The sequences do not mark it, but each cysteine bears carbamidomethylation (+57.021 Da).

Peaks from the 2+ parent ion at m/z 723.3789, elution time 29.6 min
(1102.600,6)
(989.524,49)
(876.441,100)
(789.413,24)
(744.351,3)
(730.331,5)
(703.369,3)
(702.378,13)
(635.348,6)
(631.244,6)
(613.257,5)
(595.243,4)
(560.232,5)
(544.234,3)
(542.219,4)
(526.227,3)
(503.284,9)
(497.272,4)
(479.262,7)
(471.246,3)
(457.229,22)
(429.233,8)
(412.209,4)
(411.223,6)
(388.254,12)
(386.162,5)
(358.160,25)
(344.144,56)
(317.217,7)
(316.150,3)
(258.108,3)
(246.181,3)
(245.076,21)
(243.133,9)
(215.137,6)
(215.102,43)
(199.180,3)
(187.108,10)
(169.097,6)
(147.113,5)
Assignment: VDELISSAQDAAVK
Assignment confidence: confident
PTMs: none
Elemental formula: C61H104N16O24
Monoisotopic mass: 1444.7409 Da
Precursor error: +1.6 ppm
Share of listed intensity explained: 84%
Cleavages seen: 11 of 13
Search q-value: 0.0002
From protein: Receptor expression-enhancing protein (551678, A0A7M7TFR1)
Species: Apis mellifera
Measured neutral mass: 1444.743 Da
Order taken from the database: V1-D2, A8-Q9
Labelled peaks:
(1102.600,6) y11
(989.524,49) y10
(876.441,100) y9
(789.413,24) y8
(744.351,3) none
(730.331,5) none
(703.369,3) none
(702.378,13) y7
(635.348,6) none
(631.244,6) none
(613.257,5) none
(595.243,4) none
(560.232,5) none
(544.234,3) none
(542.219,4) none
(526.227,3) none
(503.284,9) y5
(497.272,4) none
(479.262,7) none
(471.246,3) DELI internal
(457.229,22) b4
(429.233,8) a4
(412.209,4) none
(411.223,6) none
(388.254,12) y4
(386.162,5) none
(358.160,25) DEL internal
(344.144,56) b3
(317.217,7) y3
(316.150,3) a3
(258.108,3) DAA internal
(246.181,3) y2
(245.076,21) DE internal
(243.133,9) EL internal
(215.137,6) EL-CO internal
(215.102,43) b2
(199.180,3) none
(187.108,10) a2
(169.097,6) none
(147.113,5) y1

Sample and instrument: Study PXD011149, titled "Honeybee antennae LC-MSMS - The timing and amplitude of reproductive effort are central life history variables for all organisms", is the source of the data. Species sampled: Apis mellifera. Protein digestion was performed with trypsin. For these measurements the instrument was Q Exactive.